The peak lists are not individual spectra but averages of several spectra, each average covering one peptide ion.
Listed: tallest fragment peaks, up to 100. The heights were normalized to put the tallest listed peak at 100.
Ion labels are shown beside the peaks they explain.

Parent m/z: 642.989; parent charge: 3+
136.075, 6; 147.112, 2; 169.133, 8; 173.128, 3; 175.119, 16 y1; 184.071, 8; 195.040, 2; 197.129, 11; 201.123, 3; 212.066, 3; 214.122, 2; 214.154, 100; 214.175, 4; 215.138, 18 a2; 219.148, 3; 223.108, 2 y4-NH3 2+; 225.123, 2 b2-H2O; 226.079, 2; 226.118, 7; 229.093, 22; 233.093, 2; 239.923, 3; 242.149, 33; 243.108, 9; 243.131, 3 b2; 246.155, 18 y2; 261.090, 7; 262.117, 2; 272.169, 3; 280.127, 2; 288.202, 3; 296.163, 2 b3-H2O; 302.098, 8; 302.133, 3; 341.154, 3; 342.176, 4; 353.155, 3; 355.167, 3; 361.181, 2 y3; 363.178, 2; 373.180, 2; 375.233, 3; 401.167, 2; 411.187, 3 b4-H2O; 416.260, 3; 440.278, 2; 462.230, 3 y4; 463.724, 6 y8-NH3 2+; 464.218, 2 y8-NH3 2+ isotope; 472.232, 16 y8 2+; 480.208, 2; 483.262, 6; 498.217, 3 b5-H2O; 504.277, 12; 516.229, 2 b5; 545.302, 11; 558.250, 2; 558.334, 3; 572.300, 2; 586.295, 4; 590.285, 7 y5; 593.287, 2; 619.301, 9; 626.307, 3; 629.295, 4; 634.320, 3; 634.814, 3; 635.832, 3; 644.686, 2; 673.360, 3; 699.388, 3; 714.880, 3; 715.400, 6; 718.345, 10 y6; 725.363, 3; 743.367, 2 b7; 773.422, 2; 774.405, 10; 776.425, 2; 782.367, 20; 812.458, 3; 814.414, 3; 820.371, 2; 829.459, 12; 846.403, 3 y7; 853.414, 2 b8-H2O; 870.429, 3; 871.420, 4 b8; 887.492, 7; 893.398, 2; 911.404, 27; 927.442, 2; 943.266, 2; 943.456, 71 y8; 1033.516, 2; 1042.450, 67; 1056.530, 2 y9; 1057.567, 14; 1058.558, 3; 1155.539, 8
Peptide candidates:
1) EIADSLNQLPQQQTDAR (very strong, 99%)
Mods: none
Backbone bonds with an ion: 12 of 16
Species: Escherichia coli
Order taken from the database: E1-I2, A3-S5, L6-N7

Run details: organism=Escherichia coli. Ion dissociation was performed by HCD.